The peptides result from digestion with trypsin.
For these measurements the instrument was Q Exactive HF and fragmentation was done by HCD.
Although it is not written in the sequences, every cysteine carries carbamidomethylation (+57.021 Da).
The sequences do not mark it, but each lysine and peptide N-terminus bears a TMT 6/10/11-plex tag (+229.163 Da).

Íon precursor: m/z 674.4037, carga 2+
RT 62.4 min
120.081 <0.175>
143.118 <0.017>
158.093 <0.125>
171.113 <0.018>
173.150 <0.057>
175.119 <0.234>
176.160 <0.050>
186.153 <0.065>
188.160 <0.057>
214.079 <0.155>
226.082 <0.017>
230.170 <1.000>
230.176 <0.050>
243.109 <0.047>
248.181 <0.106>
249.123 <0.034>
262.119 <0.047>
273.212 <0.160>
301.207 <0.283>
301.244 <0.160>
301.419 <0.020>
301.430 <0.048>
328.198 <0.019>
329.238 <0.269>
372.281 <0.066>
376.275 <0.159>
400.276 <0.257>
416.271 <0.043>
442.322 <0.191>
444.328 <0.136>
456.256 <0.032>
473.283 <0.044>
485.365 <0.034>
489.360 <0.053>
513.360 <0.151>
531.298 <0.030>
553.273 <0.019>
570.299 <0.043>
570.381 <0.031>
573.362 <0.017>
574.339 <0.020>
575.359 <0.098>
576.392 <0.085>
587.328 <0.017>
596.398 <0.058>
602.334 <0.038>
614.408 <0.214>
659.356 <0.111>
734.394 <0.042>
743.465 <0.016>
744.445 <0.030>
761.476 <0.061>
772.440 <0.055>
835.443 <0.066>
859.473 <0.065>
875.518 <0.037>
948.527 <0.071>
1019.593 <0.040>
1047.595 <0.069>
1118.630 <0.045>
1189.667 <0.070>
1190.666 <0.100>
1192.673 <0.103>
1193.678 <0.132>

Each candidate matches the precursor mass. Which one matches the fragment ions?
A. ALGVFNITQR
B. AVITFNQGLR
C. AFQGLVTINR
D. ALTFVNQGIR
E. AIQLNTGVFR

The answer is B, AVITFNQGLR.

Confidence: confident
Assigned peaks:
mz,ion
120.081,immonium F
158.093,y1-17
175.119,y1
230.170,cleaved tag
273.212,a1
301.207,b1
328.198,y3-17
372.281,a2
400.276,b2
456.256,y4-17
473.283,y4
485.365,a3
513.360,b3
570.299,y5-17
587.328,y5
596.398,b4-18
614.408,b4
734.394,y6
743.465,b5-18
761.476,b5
835.443,y7
875.518,b6
948.527,y8
1047.595,y9